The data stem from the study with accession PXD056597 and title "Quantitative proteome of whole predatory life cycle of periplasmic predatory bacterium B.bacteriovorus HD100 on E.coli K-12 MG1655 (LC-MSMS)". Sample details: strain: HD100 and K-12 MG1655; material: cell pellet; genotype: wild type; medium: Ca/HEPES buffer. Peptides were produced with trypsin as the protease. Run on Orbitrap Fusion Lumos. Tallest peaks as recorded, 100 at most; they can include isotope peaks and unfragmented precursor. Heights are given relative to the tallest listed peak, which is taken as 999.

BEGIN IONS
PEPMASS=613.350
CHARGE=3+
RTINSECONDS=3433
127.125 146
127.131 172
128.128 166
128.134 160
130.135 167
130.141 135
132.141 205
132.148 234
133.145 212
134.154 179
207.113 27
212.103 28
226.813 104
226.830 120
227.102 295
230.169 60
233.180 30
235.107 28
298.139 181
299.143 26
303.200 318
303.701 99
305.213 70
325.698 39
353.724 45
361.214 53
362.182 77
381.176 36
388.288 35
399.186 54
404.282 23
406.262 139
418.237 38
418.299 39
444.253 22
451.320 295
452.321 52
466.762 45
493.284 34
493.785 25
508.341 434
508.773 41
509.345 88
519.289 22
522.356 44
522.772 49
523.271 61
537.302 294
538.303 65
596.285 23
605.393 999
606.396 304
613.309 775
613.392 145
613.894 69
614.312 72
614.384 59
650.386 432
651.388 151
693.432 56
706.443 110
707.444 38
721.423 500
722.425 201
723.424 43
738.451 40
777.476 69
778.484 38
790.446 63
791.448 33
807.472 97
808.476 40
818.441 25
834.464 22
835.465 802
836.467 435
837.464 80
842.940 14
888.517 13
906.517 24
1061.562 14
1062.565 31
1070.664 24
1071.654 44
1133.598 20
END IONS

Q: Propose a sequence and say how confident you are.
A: (tmtpro)-TMLANPEATPGK(tmtpro) (confident, 99%)

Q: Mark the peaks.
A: 127.125 -> tag reporter; 127.131 -> tag reporter; 128.128 -> tag reporter; 128.134 -> tag reporter; 130.135 -> tag reporter; 130.141 -> tag reporter; 132.141 -> tag reporter; 132.148 -> tag reporter; 133.145 -> tag reporter; 134.154 -> tag reporter; 212.103 -> internal-NP; 227.102 -> internal-PE; 298.139 -> internal-PEA; 299.143 -> internal-PEA iso1; 303.200 -> y3++; 303.701 -> y3++ iso1; 305.213 -> whole tag; 353.724 -> y4++; 399.186 -> internal-PEAT; 406.262 -> b1; 451.320 -> y1; 452.321 -> y1 iso1; 493.284 -> y7-H2O++; 493.785 -> y7-H2O++ iso1; 508.341 -> y2; 509.345 -> y2 iso1; 519.289 -> b2-H2O; 537.302 -> b2; 538.303 -> b2 iso1; 605.393 -> y3; 606.396 -> y3 iso1; 650.386 -> b3; 651.388 -> b3 iso1; 693.432 -> a4; 706.443 -> y4; 707.444 -> y4 iso1; 721.423 -> b4; 722.425 -> b4 iso1; 723.424 -> b4 iso2; 777.476 -> y5; 778.484 -> y5 iso1; 807.472 -> a5; 808.476 -> a5 iso1; 818.441 -> b5-NH3; 835.465 -> b5; 836.467 -> b5 iso1; 837.464 -> b5 iso2; 888.517 -> y6-H2O; 906.517 -> y6; 1061.562 -> b7

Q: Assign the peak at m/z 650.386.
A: The peak at m/z 650.386 comes from b3, that is, the first 3 residues (TML), charge 1+.

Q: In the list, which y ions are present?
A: y1, y2, y3, y4, y5 and y6.